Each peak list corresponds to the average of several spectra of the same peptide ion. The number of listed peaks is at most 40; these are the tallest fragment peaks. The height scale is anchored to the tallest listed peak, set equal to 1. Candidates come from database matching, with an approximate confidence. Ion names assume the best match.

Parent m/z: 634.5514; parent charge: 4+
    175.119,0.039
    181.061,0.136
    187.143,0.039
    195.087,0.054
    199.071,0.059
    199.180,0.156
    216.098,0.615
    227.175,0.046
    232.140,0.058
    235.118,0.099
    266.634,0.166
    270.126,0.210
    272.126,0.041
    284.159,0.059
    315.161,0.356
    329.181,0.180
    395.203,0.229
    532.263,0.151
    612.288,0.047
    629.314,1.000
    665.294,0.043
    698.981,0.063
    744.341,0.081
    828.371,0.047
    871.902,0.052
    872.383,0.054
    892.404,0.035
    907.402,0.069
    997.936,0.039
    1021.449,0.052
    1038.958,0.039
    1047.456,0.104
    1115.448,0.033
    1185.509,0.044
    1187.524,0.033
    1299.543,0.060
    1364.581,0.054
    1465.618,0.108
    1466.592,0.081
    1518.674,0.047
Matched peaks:
y1 +R 175.119
y2 +G 232.140
y3 +Y 395.203
y4 +H 532.263
y4++ 266.634
y5 +P 629.314
y5++ 315.161
y6 +D 744.341
y7 +Y 907.402
y8 +N 1021.449
y10 +DY 1299.543
y12 +SK[Label:2H(4)] 1518.674
y13++ +H 828.371
y14++ +S 871.902
y17++ +TSY 1047.456
b2 +SQ 216.098
b3 +L 329.181
y5-NH3 612.288
y17-NH3++ 1038.958
b2-NH3 199.071
int. LI-CO 199.180
int. LI 227.175
int. PH 235.118
Peptide call: SQLITSYSHSK[Label:2H(4)]DYNYDPHYGR
Assignment confidence: 0.99
Modified residues: a SILAC label on K11
Chemical formula: C112H155[2H]4N31O37
Taxon: Escherichia coli
Order not fixed by the main ion series: S1-Q2, T5-Y7, S10-K11, D12-Y13

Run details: organism=Escherichia coli. Fragmentation type: HCD.